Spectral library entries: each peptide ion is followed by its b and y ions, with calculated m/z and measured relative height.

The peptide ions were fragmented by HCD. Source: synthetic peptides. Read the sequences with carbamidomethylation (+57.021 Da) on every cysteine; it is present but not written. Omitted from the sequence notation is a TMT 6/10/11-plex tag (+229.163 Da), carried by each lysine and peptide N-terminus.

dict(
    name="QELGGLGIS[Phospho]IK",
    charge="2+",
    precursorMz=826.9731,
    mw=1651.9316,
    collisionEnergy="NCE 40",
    mzs=[376.276, 487.271, 827.482, 358.229, 714.398, 600.355, 489.360, 884.504, 657.377, 527.299, 997.588],
    intensities=[999, 719, 509, 490, 410, 300, 270, 250, 210, 190, 80],
    annotation=["y1", "b2", "b6", "b1", "b5", "b3", "y2", "b7", "b4", "y8²⁺", "b8"]
)

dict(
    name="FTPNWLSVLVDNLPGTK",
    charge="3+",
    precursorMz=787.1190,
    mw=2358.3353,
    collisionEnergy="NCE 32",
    mzs=[631.398, 376.276, 689.382, 316.202, 875.461, 973.552, 1174.646, 534.345, 988.545, 1075.577, 858.525, 1072.620, 1287.730, 478.286, 744.482, 477.323, 377.239],
    intensities=[999, 150, 120, 100, 90, 90, 90, 80, 80, 80, 60, 60, 60, 50, 50, 40, 20],
    annotation=["y4", "y1", "b4", "y4²⁺", "b5", "y7", "b8", "y3", "b6", "b7", "y6", "y8", "b9", "b2", "y5", "y2", "b1"]
)

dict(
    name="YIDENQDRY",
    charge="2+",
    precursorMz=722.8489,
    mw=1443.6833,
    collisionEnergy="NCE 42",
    mzs=[621.345, 338.182, 393.234, 824.353, 750.387, 506.318, 695.311, 864.430, 1052.464, 1107.516, 939.380, 453.209, 182.081, 581.268, 992.489, 632.312],
    intensities=[999, 669, 669, 450, 340, 300, 200, 180, 150, 150, 100, 60, 50, 50, 30, 20],
    annotation=["b3", "y2", "b1", "y6", "b4", "b2", "y5", "b5", "y8", "b7", "y7", "y3", "y1", "y4", "b6", "b8²⁺"]
)

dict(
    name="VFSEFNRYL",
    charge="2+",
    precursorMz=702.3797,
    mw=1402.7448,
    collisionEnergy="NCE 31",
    mzs=[1075.521, 555.301, 692.382, 329.239, 712.378, 839.450, 928.452, 636.832, 476.307, 953.493, 295.165, 563.339, 841.420, 451.266, 565.309],
    intensities=[999, 849, 719, 500, 360, 340, 300, 230, 210, 190, 140, 130, 80, 50, 50],
    annotation=["y8", "b7²⁺", "b4", "b1", "y5", "b5", "y7", "b8²⁺", "b2", "b6", "y2", "b3", "y6", "y3", "y4"]
)

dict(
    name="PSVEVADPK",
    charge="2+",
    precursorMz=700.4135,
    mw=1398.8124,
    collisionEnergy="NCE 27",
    mzs=[473.328, 927.498, 642.366, 513.323, 741.434, 414.255, 588.355, 659.393, 758.461, 812.472, 376.276, 887.504],
    intensities=[999, 440, 40, 30, 30, 20, 20, 20, 20, 20, 10, 10],
    annotation=["y2", "b7", "b4", "b3", "b5", "b2", "y3", "y4", "y5", "b6", "y1", "y6"]
)

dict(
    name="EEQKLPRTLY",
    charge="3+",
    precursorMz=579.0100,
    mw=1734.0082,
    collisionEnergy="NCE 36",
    mzs=[543.832, 487.290, 649.367, 624.387, 688.909, 488.255, 182.081, 359.213, 762.451, 616.314, 592.358, 295.165, 560.358, 552.314, 670.409, 720.932, 1086.656],
    intensities=[999, 709, 320, 210, 210, 180, 130, 120, 90, 80, 70, 50, 50, 30, 20, 20, 20],
    annotation=["b5²⁺", "b4²⁺", "y5", "y8²⁺", "y9²⁺", "b2", "y1", "b1", "y6", "b3", "b6²⁺", "y2", "y7²⁺", "y4", "b7²⁺", "b8²⁺", "b5"]
)

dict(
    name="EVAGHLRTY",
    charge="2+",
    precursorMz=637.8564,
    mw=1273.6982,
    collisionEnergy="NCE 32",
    mzs=[496.796, 916.500, 359.213, 723.399, 362.203, 817.432, 586.340, 746.394, 458.281, 547.319, 529.318, 836.483, 182.081, 418.745, 439.230, 283.129, 689.373, 552.314],
    intensities=[999, 879, 829, 639, 629, 619, 569, 400, 390, 320, 260, 210, 170, 150, 120, 100, 100, 80],
    annotation=["b7²⁺", "y8", "b1", "b5", "b5²⁺", "y7", "b4", "y6", "b2", "b8²⁺", "b3", "b6", "y1", "b6²⁺", "y3", "y2", "y5", "y4"]
)

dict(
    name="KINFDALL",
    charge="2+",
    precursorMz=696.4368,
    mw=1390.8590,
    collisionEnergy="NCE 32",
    mzs=[538.829, 574.347, 630.889, 481.315, 245.186, 587.428, 1076.651, 1147.688, 700.512, 814.555],
    intensities=[999, 739, 410, 40, 30, 30, 30, 20, 10, 10],
    annotation=["b5²⁺", "b6²⁺", "b7²⁺", "b4²⁺", "y2", "b1", "b5", "b6", "b2", "b3"]
)

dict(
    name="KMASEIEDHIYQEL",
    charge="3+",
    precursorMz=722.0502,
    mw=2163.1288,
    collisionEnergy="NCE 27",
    mzs=[750.400, 681.871, 806.942, 888.474, 389.203, 552.266, 624.357, 503.294, 132.102, 395.257, 261.145, 952.503, 559.836, 802.409, 1017.024, 1362.734, 294.218, 359.738, 438.772],
    intensities=[999, 704, 375, 216, 114, 114, 114, 68, 57, 57, 34, 34, 23, 23, 23, 23, 11, 11, 11],
    annotation=["b9²⁺", "b8²⁺", "b10²⁺", "b11²⁺", "y3", "y4", "b7²⁺", "b5²⁺", "y1", "b3²⁺", "y2", "b12²⁺", "b6²⁺", "y6", "b13²⁺", "b8", "b1²⁺", "b2²⁺", "b4²⁺"]
)

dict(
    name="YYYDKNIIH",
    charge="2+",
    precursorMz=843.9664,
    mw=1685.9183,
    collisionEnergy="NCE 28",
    mzs=[766.432, 709.890, 834.387, 1531.856, 653.348, 853.546, 156.077, 1418.772, 393.234, 1294.699, 269.161, 1305.688, 556.297, 1131.636, 719.360, 968.573, 596.326, 647.853, 1191.645],
    intensities=[999, 549, 210, 200, 170, 170, 160, 90, 80, 80, 50, 50, 40, 40, 30, 20, 10, 10, 10],
    annotation=["b8²⁺", "b7²⁺", "b4", "b8", "b6²⁺", "y5", "y1", "b7", "b1", "y8", "y2", "b6", "b2", "y7", "b3", "y6", "b5²⁺", "y8²⁺", "b5"]
)

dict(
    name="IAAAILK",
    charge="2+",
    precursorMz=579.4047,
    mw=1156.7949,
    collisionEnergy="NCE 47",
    mzs=[343.254, 556.366, 376.276, 485.328, 414.291, 489.360, 669.450, 602.444, 815.555, 673.481, 744.518, 782.534],
    intensities=[999, 899, 809, 789, 729, 539, 260, 180, 150, 130, 90, 50],
    annotation=["b1", "b4", "y1", "b3", "b2", "y2", "b5", "y3", "y6", "y4", "y5", "b6"]
)

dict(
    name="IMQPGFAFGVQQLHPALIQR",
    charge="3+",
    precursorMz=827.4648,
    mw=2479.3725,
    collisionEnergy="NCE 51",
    mzs=[602.353, 474.295, 756.428, 343.254, 697.436, 903.496, 175.119, 974.533, 303.178, 600.383, 834.494, 1178.623, 416.262, 529.346, 699.406, 947.578, 1075.637, 1121.602, 1203.696],
    intensities=[999, 649, 579, 549, 360, 220, 180, 140, 70, 70, 70, 60, 50, 50, 30, 30, 20, 20, 20],
    annotation=["b3", "b2", "b5", "b1", "y6", "b6", "y1", "b7", "y2", "y5", "y7", "b9", "y3", "y4", "b4", "y8", "y9", "b8", "y10"]
)